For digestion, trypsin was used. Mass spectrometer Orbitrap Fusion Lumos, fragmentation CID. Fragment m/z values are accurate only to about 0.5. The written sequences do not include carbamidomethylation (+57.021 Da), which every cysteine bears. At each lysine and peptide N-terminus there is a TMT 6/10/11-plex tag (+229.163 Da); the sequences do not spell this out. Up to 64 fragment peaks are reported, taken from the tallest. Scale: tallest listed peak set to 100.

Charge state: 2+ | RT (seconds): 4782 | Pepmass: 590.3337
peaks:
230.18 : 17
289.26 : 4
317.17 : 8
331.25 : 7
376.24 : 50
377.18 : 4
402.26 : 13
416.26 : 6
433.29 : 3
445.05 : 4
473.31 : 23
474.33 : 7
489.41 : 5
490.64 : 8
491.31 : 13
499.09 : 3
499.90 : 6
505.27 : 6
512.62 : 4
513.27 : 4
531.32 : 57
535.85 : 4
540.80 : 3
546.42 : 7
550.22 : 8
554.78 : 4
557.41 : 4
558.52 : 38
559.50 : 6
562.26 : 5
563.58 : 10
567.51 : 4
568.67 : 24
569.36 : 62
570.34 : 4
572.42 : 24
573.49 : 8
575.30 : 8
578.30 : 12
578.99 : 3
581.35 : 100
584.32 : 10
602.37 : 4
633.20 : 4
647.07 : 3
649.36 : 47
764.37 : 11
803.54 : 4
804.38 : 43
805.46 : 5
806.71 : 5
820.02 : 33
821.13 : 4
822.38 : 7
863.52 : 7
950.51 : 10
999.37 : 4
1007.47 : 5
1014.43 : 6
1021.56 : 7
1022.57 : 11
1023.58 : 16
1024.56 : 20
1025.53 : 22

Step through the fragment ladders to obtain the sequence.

The precursor's neutral mass is 1178.653 Da, given m/z 590.3337 and charge 2+.

y ladder as read from the C-terminus, with water plus a proton (19.018) as the base:
y1 376.24: +357.22 = K(+229.16)
y2 491.31: +115.07 = D
y3 578.30: +86.99 = S
y4 649.36: +71.06 = A
y5 764.37: +115.01 = D
y6 863.52: +99.15 = V
Last y ion to whole peptide (MH+): 316.14 = S with the terminal +229.16

b ladder (N-terminus first), start = proton (1.007):
b1 317.17: +316.16 = S with the terminal +229.16
b2 416.26: +99.09 = V
b3 531.32: +115.06 = D
b4 602.37: +71.05 = A
b6 804.38: +202.01 = a gap, perhaps A + M, or D + S, or T + T
The whole peptide (MH+ - H2O) lies 357.27 above the last b ion, matching K(+229.16)

The spectrum matches SVDASDK, whose calculated mass is 1178.655 Da.

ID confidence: 0.99
Assigned peaks: 289.26: a1, 317.17: b1, 376.24: y1, 377.18: y1 isotope, 416.26: b2, 473.31: y2-H2O, 491.31: y2, 513.27: b3-H2O, 531.32: b3, 578.30: y3, 581.35: parent-H2O^2, 584.32: b4-H2O, 602.37: b4, 649.36: y4, 764.37: y5, 804.38: b6, 805.46: b6 isotope, 863.52: y6